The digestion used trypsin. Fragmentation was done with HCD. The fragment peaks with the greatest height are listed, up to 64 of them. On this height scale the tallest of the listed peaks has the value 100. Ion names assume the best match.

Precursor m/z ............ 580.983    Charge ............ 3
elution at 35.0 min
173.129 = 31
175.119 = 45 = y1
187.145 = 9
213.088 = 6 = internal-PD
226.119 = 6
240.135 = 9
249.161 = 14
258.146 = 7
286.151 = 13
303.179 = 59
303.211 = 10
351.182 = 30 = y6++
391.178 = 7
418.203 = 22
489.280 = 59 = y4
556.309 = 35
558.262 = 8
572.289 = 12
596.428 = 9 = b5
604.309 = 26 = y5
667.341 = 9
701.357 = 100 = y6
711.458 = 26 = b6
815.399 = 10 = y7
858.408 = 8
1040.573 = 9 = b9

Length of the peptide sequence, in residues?
Length: 15 residues.

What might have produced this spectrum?
KRVVIDNTNPDVQSR [secure, 98%]

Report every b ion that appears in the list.
b5, b6 and b9.

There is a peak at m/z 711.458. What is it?
The signal at m/z 711.458 corresponds to b6, namely the first 6 residues (KRVVID), charge 1+.